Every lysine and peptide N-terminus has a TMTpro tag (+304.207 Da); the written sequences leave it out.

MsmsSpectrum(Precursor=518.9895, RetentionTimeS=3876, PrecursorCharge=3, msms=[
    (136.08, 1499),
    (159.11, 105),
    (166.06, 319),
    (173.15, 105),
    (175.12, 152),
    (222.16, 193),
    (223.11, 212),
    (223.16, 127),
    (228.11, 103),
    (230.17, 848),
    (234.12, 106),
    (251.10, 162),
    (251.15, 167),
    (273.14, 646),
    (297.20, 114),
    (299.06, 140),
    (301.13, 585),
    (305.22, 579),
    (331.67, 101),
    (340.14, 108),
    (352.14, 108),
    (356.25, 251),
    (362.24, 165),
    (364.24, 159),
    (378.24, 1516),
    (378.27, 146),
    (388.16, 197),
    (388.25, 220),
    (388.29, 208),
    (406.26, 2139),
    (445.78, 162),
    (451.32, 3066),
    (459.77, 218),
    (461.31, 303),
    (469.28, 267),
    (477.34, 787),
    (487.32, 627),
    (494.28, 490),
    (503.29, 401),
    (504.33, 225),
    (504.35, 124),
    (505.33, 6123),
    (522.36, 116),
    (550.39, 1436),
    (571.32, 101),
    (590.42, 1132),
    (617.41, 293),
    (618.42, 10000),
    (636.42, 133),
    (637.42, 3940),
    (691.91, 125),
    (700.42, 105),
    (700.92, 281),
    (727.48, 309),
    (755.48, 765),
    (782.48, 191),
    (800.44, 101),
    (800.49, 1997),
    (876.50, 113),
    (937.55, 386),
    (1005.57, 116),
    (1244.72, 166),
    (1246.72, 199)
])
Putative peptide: TVIHYSVK (99%)
Modifications: only the fixed ones | Molecular formula: C60[13C]14H121N13[15N]4O18 | Calculated mass: 1553.9427 Da | Intensity explained: 87% | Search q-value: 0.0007 | Source protein: Cysteine sulfinic acid decarboxylase (Csad, Q9DBE0) | Neutral mass: 1553.947 Da | Order not fixed by the main ion series: none
Fragment annotation: {"451.32": "y1", "550.39": "y2", "637.42": "y3", "800.49": "y4", "937.55": "y5", "469.28": "y5 2+", "406.26": "b1", "505.33": "b2", "618.42": "b3", "755.48": "b4", "378.24": "b4 2+", "459.77": "b5 2+", "1005.57": "b6", "503.29": "b6 2+", "782.48": "y4-H2O", "487.32": "b2-H2O", "494.28": "b6-H2O 2+", "378.27": "a1", "477.34": "a2", "590.42": "a3", "727.48": "a4", "223.11": "int. YS-CO", "223.16": "int. IH-CO", "251.10": "int. YS", "251.15": "int. IH", "273.14": "int. HY-CO", "301.13": "int. HY", "388.16": "int. HYS", "136.08": "immonium Y", "305.22": "cleaved tag"}

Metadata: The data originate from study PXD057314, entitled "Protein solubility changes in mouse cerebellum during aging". Organism of origin: Mus musculus. Experimental condition: run type: fraction series; material: cerebellum; fraction: 20. Digestion: trypsin. Spectra from Orbitrap Exploris 480, fragmentation method HCD.